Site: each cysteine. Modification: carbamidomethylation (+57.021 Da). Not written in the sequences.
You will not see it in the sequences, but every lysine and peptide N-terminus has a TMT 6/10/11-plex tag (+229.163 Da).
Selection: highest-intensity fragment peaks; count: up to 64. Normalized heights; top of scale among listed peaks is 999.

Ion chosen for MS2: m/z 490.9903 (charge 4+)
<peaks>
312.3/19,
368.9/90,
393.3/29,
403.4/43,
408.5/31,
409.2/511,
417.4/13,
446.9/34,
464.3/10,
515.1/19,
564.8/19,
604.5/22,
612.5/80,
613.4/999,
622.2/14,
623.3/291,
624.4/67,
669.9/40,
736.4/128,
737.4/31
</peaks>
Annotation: [(613.4, "y(10) 2+"), (669.9, "y(11) 2+ +L"), (393.3, "b(1) +Y"), (623.3, "b(3) +VM"), (736.4, "b(4) +L"), (368.9, "b(4) 2+"), (604.5, "y(10)-H2O 2+"), (624.4, "b(3) 13C"), (737.4, "b(4) 13C")]
Peptide: YVMLPVADQDQCIR + an aluminium ion in place of three protons (+23.958 Da) (site open)
Reliability: low, 40%
Alternatives: n/a
Observed mass: 1959.932 Da

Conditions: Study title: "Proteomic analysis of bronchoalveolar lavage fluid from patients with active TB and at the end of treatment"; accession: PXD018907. Material from Homo sapiens was analysed. The enzyme used for digestion was trypsin. Fragmentation was carried out by CID, with Orbitrap Fusion Lumos as the instrument. Expect fragment mass errors of up to 0.5 m/z.